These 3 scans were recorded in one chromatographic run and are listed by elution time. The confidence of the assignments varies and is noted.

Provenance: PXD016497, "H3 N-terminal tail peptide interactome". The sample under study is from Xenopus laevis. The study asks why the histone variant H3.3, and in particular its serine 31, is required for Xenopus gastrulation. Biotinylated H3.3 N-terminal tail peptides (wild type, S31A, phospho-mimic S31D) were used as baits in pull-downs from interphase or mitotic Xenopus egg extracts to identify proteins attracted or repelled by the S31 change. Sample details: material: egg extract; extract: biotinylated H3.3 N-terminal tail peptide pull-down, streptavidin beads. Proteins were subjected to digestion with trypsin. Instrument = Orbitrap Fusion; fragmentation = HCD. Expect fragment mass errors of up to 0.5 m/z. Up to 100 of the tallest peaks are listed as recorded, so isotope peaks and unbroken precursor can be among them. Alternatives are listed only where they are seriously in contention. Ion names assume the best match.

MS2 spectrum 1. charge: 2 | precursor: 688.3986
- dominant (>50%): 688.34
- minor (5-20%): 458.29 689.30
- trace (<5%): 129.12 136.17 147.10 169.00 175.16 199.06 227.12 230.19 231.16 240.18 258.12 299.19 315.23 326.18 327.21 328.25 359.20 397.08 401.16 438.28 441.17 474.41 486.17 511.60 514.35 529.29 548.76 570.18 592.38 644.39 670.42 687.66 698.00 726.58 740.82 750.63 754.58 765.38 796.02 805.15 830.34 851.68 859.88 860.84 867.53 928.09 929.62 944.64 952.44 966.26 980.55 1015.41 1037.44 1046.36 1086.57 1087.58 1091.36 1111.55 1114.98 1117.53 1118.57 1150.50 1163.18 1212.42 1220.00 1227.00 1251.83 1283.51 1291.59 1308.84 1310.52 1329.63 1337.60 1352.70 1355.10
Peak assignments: no assignments
Candidates: unknown

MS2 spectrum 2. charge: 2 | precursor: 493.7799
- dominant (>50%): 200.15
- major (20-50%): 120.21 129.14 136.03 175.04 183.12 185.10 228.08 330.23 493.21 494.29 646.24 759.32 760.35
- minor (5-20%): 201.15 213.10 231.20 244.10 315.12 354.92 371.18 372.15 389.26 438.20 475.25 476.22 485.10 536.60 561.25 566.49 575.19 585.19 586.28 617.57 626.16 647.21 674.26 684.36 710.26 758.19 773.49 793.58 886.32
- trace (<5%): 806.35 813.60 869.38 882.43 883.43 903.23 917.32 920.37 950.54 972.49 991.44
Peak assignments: no assignments
Candidates: no peptide assigned

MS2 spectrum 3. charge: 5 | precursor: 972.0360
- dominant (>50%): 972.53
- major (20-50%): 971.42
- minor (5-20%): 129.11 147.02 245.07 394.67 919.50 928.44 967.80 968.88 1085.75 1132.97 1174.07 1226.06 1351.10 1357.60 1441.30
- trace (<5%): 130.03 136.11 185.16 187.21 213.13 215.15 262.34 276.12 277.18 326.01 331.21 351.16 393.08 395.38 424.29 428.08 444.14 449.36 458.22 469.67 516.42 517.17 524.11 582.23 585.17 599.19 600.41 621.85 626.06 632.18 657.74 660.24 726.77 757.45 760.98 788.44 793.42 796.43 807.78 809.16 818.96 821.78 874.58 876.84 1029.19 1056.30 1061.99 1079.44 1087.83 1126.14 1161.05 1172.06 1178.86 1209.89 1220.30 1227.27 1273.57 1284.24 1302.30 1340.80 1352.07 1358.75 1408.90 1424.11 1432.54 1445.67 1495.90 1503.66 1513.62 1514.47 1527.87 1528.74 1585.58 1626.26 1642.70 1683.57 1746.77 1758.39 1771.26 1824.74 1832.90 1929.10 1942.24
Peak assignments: no assignments
Candidates: unidentified